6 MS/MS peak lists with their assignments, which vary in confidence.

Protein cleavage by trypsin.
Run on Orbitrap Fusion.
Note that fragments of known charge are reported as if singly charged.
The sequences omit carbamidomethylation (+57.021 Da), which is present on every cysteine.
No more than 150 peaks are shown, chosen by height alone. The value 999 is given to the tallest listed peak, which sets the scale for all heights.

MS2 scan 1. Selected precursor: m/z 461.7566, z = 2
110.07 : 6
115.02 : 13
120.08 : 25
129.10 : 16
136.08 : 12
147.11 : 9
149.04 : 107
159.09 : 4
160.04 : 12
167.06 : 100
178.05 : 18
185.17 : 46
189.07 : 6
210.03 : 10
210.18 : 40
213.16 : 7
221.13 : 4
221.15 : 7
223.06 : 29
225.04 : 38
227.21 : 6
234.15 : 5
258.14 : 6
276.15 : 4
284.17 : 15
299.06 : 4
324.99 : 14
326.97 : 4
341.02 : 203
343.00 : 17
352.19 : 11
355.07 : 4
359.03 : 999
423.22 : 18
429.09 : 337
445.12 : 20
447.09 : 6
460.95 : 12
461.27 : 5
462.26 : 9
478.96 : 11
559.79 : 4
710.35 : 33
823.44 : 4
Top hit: VLGMVFEK [tentative, 60%]
Peak identities: 120.08 (imm(F)), 129.10 (y1-H2O), 147.11 (y1), 185.17 (a2), 213.16 (b2), 258.14 (y2-H2O), 276.15 (y2), 423.22 (y3), 710.35 (y6), 823.44 (y7)

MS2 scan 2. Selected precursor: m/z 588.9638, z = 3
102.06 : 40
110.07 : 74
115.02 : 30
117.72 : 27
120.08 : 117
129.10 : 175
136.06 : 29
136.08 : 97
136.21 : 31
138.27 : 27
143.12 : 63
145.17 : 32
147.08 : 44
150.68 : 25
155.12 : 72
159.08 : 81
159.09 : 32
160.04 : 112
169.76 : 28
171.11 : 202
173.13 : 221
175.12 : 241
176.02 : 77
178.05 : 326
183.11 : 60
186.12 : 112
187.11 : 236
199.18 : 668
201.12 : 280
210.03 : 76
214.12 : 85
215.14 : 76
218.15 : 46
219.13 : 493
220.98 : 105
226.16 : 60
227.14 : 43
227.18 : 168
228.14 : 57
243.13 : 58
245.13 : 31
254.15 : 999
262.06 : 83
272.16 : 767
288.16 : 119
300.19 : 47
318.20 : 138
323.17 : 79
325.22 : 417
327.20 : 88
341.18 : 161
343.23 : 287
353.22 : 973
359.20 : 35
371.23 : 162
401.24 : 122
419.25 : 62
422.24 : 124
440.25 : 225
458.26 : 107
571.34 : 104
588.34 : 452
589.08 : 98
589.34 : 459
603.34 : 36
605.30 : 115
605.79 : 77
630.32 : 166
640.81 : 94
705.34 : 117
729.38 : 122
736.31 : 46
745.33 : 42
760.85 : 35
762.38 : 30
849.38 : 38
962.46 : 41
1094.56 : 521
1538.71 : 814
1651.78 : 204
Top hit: IIEEAN(+0.98)GYRDEVISR [firm, 98%]
Molecular formula: C75H121N21O28
Peak identities: 102.06 (imm(E)), 136.08 (imm(Y)), 175.12 (y1), 199.18 (a2), 227.18 (b2), 245.13 (y2-NH3), 300.19 (internal-VIS), 603.34 (y5), 605.30 (y10++), 640.81 (y11++), 705.34 (y12++), 760.85 (y13-H2O++), 1094.56 (y9), 1538.71 (y13), 1651.78 (y14)

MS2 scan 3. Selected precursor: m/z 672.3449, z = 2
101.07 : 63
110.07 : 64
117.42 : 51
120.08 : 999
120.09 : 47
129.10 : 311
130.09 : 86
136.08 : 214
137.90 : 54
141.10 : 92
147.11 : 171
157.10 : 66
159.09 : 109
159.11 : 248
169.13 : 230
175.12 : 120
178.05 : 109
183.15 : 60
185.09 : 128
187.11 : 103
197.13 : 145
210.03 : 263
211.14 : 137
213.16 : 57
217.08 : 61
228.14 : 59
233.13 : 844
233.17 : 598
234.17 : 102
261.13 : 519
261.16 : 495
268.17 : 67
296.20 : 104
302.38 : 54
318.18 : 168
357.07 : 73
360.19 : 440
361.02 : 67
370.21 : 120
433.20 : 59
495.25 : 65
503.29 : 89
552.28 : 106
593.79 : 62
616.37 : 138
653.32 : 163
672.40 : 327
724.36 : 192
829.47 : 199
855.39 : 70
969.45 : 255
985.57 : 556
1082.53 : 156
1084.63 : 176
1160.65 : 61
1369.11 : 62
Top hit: LFLNMATGGFGSK at M+1 [firm, 99%]
Molecular formula: C61H95N15O17S
Peak identities: 120.08 (imm(F)), 129.10 (y1-H2O), 130.09 (y1-NH3), 147.11 (y1), 233.17 (a2), 234.17 (a2 isotope), 261.16 (b2), 495.25 (y5), 552.28 (y6), 653.32 (y7), 724.36 (y8), 855.39 (y9), 969.45 (y10), 1082.53 (y11)

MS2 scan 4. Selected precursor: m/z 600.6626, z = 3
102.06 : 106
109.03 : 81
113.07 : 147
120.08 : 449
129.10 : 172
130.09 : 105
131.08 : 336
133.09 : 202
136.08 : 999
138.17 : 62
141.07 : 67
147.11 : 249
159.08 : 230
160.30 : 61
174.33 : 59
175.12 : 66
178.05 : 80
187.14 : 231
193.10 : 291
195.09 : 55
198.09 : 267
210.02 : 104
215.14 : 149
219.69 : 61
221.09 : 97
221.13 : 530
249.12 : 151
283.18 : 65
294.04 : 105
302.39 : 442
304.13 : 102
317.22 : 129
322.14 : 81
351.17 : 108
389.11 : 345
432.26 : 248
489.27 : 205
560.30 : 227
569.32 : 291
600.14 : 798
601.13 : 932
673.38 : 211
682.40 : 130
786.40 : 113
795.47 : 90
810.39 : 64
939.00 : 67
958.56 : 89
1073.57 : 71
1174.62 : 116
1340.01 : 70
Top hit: TLGEASQVVELLAGN(+0.98)GLK [good, 90%]
Molecular formula: C78H134N20O28
Peak identities: 102.06 (imm(E)), 129.10 (y1-H2O), 130.09 (y1-NH3), 147.11 (y1), 187.14 (a2), 215.14 (b2), 317.22 (y3), 489.27 (y5), 560.30 (y6), 673.38 (y7), 786.40 (b8)

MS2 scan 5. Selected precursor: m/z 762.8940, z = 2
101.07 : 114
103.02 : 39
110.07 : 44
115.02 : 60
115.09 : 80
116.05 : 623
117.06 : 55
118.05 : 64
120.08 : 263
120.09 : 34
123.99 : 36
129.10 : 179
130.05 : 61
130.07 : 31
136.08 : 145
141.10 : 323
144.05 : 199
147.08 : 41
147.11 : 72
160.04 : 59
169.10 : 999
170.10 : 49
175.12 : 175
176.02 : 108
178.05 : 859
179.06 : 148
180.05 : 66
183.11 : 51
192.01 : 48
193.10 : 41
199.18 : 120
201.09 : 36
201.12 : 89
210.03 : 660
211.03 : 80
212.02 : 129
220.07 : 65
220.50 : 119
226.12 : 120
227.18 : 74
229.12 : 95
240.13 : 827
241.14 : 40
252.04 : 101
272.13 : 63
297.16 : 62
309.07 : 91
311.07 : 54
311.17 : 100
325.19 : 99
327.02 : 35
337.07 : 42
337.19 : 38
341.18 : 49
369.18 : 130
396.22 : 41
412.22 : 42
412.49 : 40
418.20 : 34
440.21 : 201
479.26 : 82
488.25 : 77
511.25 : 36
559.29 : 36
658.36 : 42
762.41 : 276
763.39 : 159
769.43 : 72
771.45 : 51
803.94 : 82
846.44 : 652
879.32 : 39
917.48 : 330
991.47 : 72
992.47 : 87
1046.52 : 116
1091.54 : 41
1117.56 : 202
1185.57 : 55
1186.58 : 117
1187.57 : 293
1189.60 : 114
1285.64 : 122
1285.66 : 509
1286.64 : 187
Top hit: PAAPAAEAPIFAAGDR [firm, 99%]
Molecular formula: C68H105N19O21
Peak identities: 120.08 (imm(F)), 141.10 (a2), 169.10 (b2), 170.10 (b2 isotope), 175.12 (y1), 240.13 (b3), 241.14 (b3 isotope), 272.13 (internal-AAE), 337.19 (b4), 369.18 (internal-PAAE), 418.20 (y4), 440.21 (internal-PAAEA), 479.26 (b6), 559.29 (y11++), 846.44 (y8), 917.48 (y9), 1046.52 (y10), 1117.56 (y11), 1285.66 (y13)

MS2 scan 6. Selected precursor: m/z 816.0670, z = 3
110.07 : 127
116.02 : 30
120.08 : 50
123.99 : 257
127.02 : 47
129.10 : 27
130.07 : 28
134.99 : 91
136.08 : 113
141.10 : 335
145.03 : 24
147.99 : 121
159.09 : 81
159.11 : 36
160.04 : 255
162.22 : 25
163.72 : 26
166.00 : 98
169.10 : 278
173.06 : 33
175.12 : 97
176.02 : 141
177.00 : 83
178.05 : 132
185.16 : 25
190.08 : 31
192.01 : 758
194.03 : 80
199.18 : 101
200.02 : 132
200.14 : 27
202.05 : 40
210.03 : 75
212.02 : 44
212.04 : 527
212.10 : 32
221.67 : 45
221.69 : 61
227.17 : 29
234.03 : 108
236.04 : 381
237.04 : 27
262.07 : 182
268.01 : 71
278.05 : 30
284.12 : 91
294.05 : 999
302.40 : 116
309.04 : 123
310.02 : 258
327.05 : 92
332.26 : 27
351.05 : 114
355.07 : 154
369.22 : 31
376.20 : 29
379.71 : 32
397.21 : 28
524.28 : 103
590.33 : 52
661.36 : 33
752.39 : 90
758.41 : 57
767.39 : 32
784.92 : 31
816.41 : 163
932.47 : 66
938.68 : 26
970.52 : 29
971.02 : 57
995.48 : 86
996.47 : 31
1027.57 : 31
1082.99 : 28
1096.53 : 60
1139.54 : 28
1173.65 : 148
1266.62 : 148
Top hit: PAPADLSIDHYGLTGADLDTTFR [fair, 70%]
Peak identities: 110.07 (imm(H)), 120.08 (imm(F)), 136.08 (imm(Y)), 141.10 (a2), 169.10 (b2), 175.12 (y1), 524.28 (y4), 752.39 (y6), 995.48 (y9), 1096.53 (y10), 1139.54 (y21++), 1266.62 (y12)